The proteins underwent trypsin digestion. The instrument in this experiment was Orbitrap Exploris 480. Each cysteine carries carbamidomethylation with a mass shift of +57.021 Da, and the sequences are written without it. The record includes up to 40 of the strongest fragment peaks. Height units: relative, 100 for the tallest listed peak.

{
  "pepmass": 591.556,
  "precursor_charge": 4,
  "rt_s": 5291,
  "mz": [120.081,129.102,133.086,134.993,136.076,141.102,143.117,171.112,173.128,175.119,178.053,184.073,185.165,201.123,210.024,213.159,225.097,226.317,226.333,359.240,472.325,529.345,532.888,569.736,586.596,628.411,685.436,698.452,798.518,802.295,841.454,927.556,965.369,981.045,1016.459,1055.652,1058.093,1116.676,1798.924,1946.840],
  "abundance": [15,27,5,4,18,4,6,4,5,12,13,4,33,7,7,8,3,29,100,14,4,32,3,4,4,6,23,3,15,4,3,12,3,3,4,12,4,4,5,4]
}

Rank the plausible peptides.
LVESHGFEDYMKELGVGLALR 0.99

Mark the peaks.
immonium F = 120.081 | immonium Y = 136.076 | internal LG-CO = 143.117 | internal LG = 171.112 | y1 = 175.119 | a2 = 185.165 | b2 = 213.159 | internal SH = 225.097 | y3 = 359.240 | y4 = 472.325 | y5 = 529.345 | y6 = 628.411 | y7 = 685.436 | y8 = 798.518 | y9 = 927.556 | y10 = 1055.652